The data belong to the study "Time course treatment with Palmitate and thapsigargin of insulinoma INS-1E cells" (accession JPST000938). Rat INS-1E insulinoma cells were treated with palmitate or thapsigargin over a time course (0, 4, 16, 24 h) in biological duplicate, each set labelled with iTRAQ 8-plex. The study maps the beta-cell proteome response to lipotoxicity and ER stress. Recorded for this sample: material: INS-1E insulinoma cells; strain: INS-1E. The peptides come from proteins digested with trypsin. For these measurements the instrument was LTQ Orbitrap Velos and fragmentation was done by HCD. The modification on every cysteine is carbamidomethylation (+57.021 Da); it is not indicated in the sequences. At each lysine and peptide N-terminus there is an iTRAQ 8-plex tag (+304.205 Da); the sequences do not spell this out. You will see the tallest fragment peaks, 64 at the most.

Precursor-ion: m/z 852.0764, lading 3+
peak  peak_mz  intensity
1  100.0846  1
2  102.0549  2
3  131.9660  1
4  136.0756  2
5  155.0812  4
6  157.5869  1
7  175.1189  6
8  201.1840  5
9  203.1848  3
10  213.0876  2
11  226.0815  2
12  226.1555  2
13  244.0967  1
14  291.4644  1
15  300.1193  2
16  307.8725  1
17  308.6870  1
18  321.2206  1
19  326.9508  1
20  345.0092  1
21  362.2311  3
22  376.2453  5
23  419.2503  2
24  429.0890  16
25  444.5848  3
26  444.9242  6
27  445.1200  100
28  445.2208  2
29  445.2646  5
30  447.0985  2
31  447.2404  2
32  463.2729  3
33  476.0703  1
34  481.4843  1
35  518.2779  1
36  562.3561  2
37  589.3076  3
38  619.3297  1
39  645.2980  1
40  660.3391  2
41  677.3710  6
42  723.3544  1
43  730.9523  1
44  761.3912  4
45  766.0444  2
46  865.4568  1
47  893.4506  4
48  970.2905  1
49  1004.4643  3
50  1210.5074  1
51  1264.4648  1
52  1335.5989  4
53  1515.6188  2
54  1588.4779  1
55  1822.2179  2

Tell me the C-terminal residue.
The residue is arginine (R).

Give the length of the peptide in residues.
Number of residues: 23.

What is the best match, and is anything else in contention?
ASVDSETESSPGVNETAAASGQR
Probability: 99%

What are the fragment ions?
175.1189  y1 +R
447.2404  y4 +SGQ
518.2779  y5 +A
589.3076  y6 +A
660.3391  y7 +A
761.3912  y8 +T
1004.4643  y10 +NE
376.2453  b1 +A
463.2729  b2 +S
562.3561  b3 +V
677.3710  b4 +D
893.4506  b6 +SE
445.2646  b2-H2O
865.4568  a6
102.0549  E immonium

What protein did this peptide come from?
mRNA cap guanine-N(7) methyltransferase (Rnmt, Q5U2U7, Rattus norvegicus), residues 7 to 29.

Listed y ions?
y1, y4, y5, y6, y7, y8 and y10.